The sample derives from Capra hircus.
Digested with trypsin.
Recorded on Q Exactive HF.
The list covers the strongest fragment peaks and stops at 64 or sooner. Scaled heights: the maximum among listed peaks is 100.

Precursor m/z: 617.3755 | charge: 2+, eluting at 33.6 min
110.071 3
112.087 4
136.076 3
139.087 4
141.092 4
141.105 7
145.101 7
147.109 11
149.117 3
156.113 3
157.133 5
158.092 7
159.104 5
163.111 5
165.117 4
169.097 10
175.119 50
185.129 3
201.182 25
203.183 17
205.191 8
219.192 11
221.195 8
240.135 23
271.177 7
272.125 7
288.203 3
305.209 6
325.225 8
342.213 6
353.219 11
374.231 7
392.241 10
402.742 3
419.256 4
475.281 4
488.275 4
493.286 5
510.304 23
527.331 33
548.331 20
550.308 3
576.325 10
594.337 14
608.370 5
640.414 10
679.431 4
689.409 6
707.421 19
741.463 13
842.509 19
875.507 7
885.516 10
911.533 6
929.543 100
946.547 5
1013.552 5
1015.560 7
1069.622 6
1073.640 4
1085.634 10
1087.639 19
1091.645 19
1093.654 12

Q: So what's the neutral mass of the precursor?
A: A neutral mass of 1232.736 Da follows from (m/z − 1.00728) × 2.

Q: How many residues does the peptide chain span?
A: Length: 9 residues.

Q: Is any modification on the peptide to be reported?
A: Yes, namely an iTRAQ 8-plex tag on the N-terminus.

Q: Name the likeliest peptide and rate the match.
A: [iTRAQ8plex]-STTLPAAIR
P(correct): 99%

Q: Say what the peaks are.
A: 112.09 (imm R-NH3), 158.09 (y1-NH3), 175.12 (y1), 240.14 (PAA internal), 271.18 (y2-NH3), 288.20 (y2), 342.21 (y3-NH3), 353.22 (LPAA internal), 392.24 (b1), 475.28 (b2-H2O), 493.29 (b2), 510.30 (y5-NH3), 527.33 (y5), 576.33 (b3-H2O), 594.34 (b3), 608.37 (prec-H2O(2+)), 640.41 (y6), 679.43 (a4), 689.41 (b4-H2O), 707.42 (b4), 741.46 (y7), 842.51 (y8), 875.51 (b6), 946.55 (b7)

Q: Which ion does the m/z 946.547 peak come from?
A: Assignment for m/z 946.547: b7, i.e. the first 7 residues (STTLPAA), charge 1+.

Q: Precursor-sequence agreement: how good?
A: The calculated m/z comes out at 617.3770, for an error of -2.5 ppm.

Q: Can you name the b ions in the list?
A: b1, b2, b3, b4, b6 and b7.

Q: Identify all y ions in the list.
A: y1, y2, y5, y6, y7 and y8.